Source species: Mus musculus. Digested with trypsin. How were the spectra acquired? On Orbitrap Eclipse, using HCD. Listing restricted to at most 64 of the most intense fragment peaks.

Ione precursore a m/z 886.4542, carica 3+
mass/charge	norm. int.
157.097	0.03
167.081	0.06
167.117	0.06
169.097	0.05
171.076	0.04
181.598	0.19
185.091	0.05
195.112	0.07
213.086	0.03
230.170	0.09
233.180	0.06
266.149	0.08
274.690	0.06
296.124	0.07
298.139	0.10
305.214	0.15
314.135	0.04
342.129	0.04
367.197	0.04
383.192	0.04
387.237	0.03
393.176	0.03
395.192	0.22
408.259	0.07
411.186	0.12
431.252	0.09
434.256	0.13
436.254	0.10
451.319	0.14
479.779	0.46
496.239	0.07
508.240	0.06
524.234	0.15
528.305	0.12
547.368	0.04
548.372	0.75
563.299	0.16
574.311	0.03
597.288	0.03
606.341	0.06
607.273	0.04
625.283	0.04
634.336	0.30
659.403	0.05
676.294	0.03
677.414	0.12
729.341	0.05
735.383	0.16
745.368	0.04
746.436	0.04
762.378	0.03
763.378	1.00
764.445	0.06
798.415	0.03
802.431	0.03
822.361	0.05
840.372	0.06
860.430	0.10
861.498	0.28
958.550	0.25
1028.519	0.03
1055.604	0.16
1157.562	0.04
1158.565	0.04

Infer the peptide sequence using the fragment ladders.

The precursor, m/z 886.4542 with charge state 3+, has neutral mass 2656.341 Da.

y ladder, starting at 19.018 for water plus a proton, read from the C-terminus:
y1 451.319: +432.301 = K(+304.21)
y2 548.372: +97.053 = P
y3 677.414: +129.042 = E
y4 764.445: +87.031 = S
y5 861.498: +97.053 = P
y6 958.550: +97.052 = P
y7 1055.604: +97.054 = P
Beyond the last y ion, up to the whole peptide (MH+): 1601.74 = an unread stretch

Starting from a proton (1.007), the b series reads from the N-terminus:
b1 434.256: +433.249 = E with the terminal +304.21
b2 563.299: +129.043 = E
b3 634.336: +71.037 = A
b4 763.378: +129.042 = E
b5 860.430: +97.052 = P
b7 1028.519: +168.089 = a gap, perhaps A + P
b8 1157.562: +129.043 = E

Between the cleavages of b 1157.562 and y 1055.604, by the precursor mass: 445.19 = an unread stretch

The steps fix (tmtpro)-EEAEP(168.089 Da)E(445.19 Da)PPPSEPK(tmtpro), where a mass stands for residues that they leave open.

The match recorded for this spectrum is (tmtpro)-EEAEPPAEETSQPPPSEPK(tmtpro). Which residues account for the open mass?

168.089 = PA (calculated 168.090)
445.19 = ETSQ (calculated 445.181)
Calculated mass 2656.337 Da; observed 2656.341 Da.

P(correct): 0.99
Peak annotations: {"157.097": "int(PS-CO)", "167.081": "int(PS-H2O)", "167.117": "int(PP-CO)", "169.097": "int(PA)", "185.091": "int(PS)", "195.112": "int(PP)", "266.149": "int(PPA)", "274.690": "y2++", "296.124": "int(PSE-H2O)", "298.139": "int(AEP)", "305.214": "whole tag", "314.135": "int(PSE)", "395.192": "int(AEPP)", "411.186": "int(PPSE)", "431.252": "y5++", "434.256": "b1", "451.319": "y1", "479.779": "y6++", "508.240": "int(PPPSE)", "524.234": "int(PPAEE)", "528.305": "y7++", "548.372": "y2", "563.299": "b2", "606.341": "a3", "625.283": "int(PPAEET)", "634.336": "b3", "659.403": "y3-H2O", "677.414": "y3", "735.383": "a4", "745.368": "b4-H2O", "746.436": "y4-H2O", "763.378": "b4", "764.445": "y4", "860.430": "b5", "861.498": "y5", "958.550": "y6", "1028.519": "b7", "1055.604": "y7", "1157.562": "b8", "1158.565": "b8 iso1"}